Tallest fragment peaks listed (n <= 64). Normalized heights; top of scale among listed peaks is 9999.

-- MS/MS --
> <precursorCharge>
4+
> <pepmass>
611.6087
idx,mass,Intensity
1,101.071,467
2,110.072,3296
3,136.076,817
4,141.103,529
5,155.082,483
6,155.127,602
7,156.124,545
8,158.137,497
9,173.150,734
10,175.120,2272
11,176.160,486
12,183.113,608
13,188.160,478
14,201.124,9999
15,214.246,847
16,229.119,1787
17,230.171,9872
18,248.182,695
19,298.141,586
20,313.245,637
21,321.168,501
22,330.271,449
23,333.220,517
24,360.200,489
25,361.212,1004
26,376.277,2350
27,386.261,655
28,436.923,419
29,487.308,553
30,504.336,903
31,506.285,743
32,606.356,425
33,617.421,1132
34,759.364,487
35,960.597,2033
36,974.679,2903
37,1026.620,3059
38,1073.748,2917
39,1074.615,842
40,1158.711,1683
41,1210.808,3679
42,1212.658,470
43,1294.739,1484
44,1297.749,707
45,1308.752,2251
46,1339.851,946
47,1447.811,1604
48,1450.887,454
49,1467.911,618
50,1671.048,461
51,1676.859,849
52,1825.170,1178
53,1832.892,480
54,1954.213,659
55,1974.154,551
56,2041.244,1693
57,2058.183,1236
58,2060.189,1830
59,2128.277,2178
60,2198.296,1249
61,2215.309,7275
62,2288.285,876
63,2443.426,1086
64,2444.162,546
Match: DLSSSEK[TMT6plex]QEHVK[TMT6plex]LQK[TMT6plex]
Certainty: 99%
Theoretical neutral mass: 2442.4051 Da
Intensity explained: 61%
Backbone bonds with an ion: 13 of 14
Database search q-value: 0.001
From protein: Dynactin subunit 1 (DCTN1, Q14203)
Protein's organism: Homo sapiens
Measured neutral mass: 2442.406 Da
Order taken from the database: D1-L2
Explained peaks:
101.071 Q immonium
110.072 H immonium
201.124 a2
229.119 b2
230.171 tag ion
298.141 b3-H2O
376.277 y1
487.308 y2-NH3
504.336 y2
617.421 y3
974.679 y4
1073.748 y5
1210.808 y6
1339.851 y7
1450.887 y8-NH3
1467.911 y8
1825.170 y9
1954.213 y10
2041.244 y11
2128.277 y12
2198.296 y13-NH3
2215.309 y13
2443.426 parent

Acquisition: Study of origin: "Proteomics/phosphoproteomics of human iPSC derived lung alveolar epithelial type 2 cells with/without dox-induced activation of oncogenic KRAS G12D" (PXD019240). The sample material stems from Homo sapiens. Experimental condition: strain: iPSC line with NKX2-1 GFP and SFTPC tdTomato reporters; material: iPSC-derived alveolar epithelial type 2 cells; genotype: doxycycline-inducible KRAS G12D in AAVS1; extract: whole proteome; tmt mix: doxycycline vs vehicle. Digestion protease: trypsin. Acquisition instrument: Q Exactive HF-X. Peaks come from MaxQuant's processed lists, in which most multiply charged fragments are given as 1+.